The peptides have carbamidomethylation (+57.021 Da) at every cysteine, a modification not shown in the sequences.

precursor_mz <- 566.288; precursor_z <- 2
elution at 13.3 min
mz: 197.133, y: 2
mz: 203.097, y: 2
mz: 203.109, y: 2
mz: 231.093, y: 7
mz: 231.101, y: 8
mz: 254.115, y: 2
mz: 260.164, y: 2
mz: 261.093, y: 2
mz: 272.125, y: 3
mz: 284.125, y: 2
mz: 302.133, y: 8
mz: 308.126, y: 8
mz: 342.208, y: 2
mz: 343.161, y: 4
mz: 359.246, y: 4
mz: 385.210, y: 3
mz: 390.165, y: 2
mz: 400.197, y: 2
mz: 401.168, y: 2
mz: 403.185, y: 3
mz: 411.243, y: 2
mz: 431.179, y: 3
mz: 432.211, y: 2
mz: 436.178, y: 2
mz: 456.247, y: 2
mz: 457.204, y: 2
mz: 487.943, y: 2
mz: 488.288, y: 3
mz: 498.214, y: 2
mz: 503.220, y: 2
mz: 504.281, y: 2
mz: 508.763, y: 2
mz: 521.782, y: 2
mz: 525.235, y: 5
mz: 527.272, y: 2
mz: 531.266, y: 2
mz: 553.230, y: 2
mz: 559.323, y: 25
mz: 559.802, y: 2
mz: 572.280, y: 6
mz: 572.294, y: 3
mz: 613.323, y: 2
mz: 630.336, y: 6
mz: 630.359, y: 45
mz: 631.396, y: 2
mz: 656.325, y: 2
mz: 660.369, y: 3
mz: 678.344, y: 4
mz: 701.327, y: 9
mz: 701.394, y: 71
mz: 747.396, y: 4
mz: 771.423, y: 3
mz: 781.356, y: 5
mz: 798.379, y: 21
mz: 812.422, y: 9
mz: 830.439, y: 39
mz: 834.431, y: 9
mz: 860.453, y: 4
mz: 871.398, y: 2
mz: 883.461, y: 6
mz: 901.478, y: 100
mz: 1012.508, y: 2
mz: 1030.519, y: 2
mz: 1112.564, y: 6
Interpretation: TEAEAAAELAR, 0.99
Chemical formula: C46H78N14O19
Theoretical neutral mass: 1130.5568 Da
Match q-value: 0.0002
Stretches of unproven order: L9-R11
Ion assignments: {"b2": 231.101, "AEA-H2O internal": 254.115, "AEA internal": 272.125, "b3-H2O": 284.125, "b3": 302.133, "AEAA internal": 343.161, "y3": 359.246, "AAEL internal": 385.210, "EAEA internal": 401.168, "a4": 403.185, "b4": 431.179, "y4": 488.288, "y5": 559.323, "y6": 630.359, "y7": 701.394, "y8-H2O": 812.422, "y8": 830.439, "y9-H2O": 883.461, "y9": 901.478, "y10-H2O": 1012.508, "y10": 1030.519}

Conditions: Enzyme: trypsin. Instrument = timsTOF Pro.